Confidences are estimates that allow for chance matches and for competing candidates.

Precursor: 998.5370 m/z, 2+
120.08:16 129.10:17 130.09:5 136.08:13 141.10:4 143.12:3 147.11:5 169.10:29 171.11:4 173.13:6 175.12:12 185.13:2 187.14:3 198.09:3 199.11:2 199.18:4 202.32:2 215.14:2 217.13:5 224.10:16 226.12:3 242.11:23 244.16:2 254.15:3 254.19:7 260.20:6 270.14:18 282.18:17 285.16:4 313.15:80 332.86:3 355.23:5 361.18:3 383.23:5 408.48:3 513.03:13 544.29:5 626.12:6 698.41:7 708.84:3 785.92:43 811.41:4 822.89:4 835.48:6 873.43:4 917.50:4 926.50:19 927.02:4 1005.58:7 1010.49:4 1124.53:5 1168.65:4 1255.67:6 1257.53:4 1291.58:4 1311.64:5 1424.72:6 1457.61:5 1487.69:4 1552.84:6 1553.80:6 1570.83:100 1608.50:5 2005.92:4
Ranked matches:
1. [Carbamyl]-TPAIPFASYGLHHTSLLK, 0.99
Modifications: carbamylation on the N-terminus
Calculated monoisotopic mass: 1995.0578 Da
Precursor mass error: +0.8 ppm
Cleavages seen: 11 of 17
From protein: Sphingomyelin phosphodiesterase 4 (SMPD4, Q9NXE4)
Residues: 260-277
Order not fixed by the main ion series: P5-A7, G10-L11, H13-L16
Fragment assignments:
120.08 16 imm. F
129.10 17 y1-H2O
130.09 5 y1-NH3
136.08 13 imm. Y
141.10 4 int PA-CO
143.12 3 int GL-CO
147.11 5 y1
169.10 29 int PA
171.11 4 int GL
173.13 6 unassigned
175.12 12 unassigned
185.13 2 int AI
187.14 3 unassigned
198.09 3 unassigned
199.11 2 unassigned
199.18 4 unassigned
202.32 2 unassigned
215.14 2 unassigned
217.13 5 unassigned
224.10 16 b2-H2O
226.12 3 unassigned
242.11 23 b2
244.16 2 unassigned
254.15 3 unassigned
254.19 7 unassigned
260.20 6 y2
270.14 18 unassigned
282.18 17 int PAI
285.16 4 a3
313.15 80 b3
332.86 3 unassigned
355.23 5 unassigned
361.18 3 unassigned
383.23 5 unassigned
408.48 3 unassigned
513.03 13 unassigned
544.29 5 unassigned
626.12 6 unassigned
698.41 7 y6
708.84 3 unassigned
785.92 43 y14++
811.41 4 unassigned
822.89 4 unassigned
835.48 6 y7
873.43 4 unassigned
917.50 4 y17-H2O++
926.50 19 y17++
927.02 4 unassigned
1005.58 7 y9
1010.49 4 unassigned
1124.53 5 unassigned
1168.65 4 y10
1255.67 6 y11
1257.53 4 unassigned
1291.58 4 unassigned
1311.64 5 unassigned
1424.72 6 unassigned
1457.61 5 unassigned
1487.69 4 unassigned
1552.84 6 y14-H2O
1553.80 6 y14-NH3
1570.83 100 y14
1608.50 5 unassigned
2005.92 4 unassigned

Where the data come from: Sample organism: Homo sapiens. Sample conditions: run type: fraction series; strain: HEK293; material: cells; dose: 1 mg peptide; fraction: 06. Proteins were digested with trypsin. Tandem mass spectra were obtained by HCD.